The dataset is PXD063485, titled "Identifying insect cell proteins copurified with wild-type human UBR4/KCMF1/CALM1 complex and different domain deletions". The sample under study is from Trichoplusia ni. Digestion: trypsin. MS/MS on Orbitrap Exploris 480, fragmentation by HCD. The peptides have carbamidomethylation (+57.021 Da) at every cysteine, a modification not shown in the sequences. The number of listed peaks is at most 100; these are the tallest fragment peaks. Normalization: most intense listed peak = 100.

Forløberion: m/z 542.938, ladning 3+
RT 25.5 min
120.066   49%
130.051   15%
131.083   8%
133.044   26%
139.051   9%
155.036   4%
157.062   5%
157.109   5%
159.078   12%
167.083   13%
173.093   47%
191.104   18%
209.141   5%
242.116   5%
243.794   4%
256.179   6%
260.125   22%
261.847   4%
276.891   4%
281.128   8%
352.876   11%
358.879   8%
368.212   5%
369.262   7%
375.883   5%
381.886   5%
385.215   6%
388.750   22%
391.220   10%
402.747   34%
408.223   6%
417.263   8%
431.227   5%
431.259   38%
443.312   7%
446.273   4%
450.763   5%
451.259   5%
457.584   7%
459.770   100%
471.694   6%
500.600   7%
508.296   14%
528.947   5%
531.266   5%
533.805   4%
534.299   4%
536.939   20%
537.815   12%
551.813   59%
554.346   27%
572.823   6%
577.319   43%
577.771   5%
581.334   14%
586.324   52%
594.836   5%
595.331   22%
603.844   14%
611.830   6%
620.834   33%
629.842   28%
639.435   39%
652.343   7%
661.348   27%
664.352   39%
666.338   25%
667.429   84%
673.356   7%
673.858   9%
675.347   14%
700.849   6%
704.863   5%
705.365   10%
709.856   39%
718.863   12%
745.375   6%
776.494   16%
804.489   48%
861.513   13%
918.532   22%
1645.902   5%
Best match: RVLGQLHGGPSSCSAT
P(correct): 99%
Lower-ranked matches: none
Formula: C66H111N23O23S
Bonds covered: 13 of 15
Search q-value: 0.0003
Observed mass: 1625.792 Da
Peptide ends: one end was not made by the enzyme
What each peak is:
y_1: 120.066
y_2: 191.104
b_2: 256.179
b_3: 369.262
b_5: 554.346
b_6: 667.429
b_7: 804.489
b_7^2+: 402.747
b_8: 861.513
b_8^2+: 431.259
b_9: 918.532
b_9^2+: 459.770
b_10^2+: 508.296
b_11^2+: 551.813
b_12^2+: 595.331
b_13^2+: 675.347
b_14^2+: 718.863
y_2-H2O: 173.093
y_3-H2O: 260.125
y_10-H2O^2+: 471.694
b_9-H2O^2+: 450.763
b_9-NH3^2+: 451.259
b_12-H2O^2+: 586.324
b_13-H2O^2+: 666.338
b_14-H2O^2+: 709.856
b_15-H2O^2+: 745.375
a_6: 639.435
a_7: 776.494
precursor-H2O^3+: 536.939
int(SA-CO): 131.083
int(SA): 159.078
int(GPS): 242.116
immonium C(cam): 133.044